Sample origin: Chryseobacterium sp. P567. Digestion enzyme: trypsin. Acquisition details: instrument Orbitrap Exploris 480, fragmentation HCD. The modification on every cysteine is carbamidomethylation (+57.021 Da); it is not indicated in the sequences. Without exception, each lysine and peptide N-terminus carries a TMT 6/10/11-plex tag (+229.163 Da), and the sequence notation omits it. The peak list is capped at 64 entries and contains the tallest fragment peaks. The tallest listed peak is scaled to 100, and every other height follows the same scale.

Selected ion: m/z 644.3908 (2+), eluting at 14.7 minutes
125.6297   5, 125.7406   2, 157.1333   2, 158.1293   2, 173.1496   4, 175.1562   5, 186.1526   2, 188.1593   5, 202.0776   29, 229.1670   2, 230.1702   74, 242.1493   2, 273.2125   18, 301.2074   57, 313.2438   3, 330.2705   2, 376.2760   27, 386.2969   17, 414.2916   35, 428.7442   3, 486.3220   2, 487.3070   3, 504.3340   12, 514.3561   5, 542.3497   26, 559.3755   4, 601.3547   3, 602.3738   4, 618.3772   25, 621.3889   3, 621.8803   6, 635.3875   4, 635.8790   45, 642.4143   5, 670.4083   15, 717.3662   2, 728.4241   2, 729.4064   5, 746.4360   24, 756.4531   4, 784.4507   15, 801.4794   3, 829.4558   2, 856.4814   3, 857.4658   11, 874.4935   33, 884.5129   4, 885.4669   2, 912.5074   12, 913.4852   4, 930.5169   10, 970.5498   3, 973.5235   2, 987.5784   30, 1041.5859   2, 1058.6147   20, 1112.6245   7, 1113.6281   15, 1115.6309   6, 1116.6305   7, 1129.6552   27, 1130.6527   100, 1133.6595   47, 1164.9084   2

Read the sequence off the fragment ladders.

With a charge of 2+, the precursor at m/z 644.3908 amounts to 1286.767 Da as a neutral molecule.

The y series goes from the C-terminus, and its starting value is water plus a proton (19.018):
y1 376.2760: +357.2582 = K(+229.16)
y2 504.3340: +128.0580 = Q
y3 618.3772: +114.0432 = N
y4 746.4360: +128.0588 = Q
y5 874.4935: +128.0575 = Q
y6 987.5784: +113.0849 = L/I
From the last y ion to the intact peptide (MH+): 300.20 = A with the terminal +229.16

With a proton (1.007) as the starting point, the b ladder from the N-terminus reads:
b1 301.2074: +300.2001 = A with the terminal +229.16
b2 414.2916: +113.0842 = L/I
b3 542.3497: +128.0581 = Q
b4 670.4083: +128.0586 = Q
b5 784.4507: +114.0424 = N
b6 912.5074: +128.0567 = Q
Remainder from the last b ion to MH+ minus water: 357.26 = K(+229.16)

The matching peptide is AIQQNQK; 1286.771 Da is its calculated mass. These steps cannot tell L from I.

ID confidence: 99%
Peak labels: 376.2760 (y1 +K) | 504.3340 (y2 +Q) | 618.3772 (y3 +N) | 746.4360 (y4 +Q) | 874.4935 (y5 +Q) | 987.5784 (y6 +I) | 301.2074 (b1 +A) | 414.2916 (b2 +I) | 542.3497 (b3 +Q) | 670.4083 (b4 +Q) | 784.4507 (b5 +N) | 912.5074 (b6 +Q) | 486.3220 (y2-H2O) | 487.3070 (y2-NH3) | 601.3547 (y3-NH3) | 728.4241 (y4-H2O) | 729.4064 (y4-NH3) | 857.4658 (y5-NH3) | 970.5498 (y6-NH3) | 273.2125 (a1) | 386.2969 (a2) | 514.3561 (a3) | 642.4143 (a4) | 756.4531 (a5) | 884.5129 (a6) | 635.3875 (precursor-H2O^2+) | 635.8790 (precursor-NH3^2+) | 242.1493 (IQ internal) | 230.1702 (tag ion)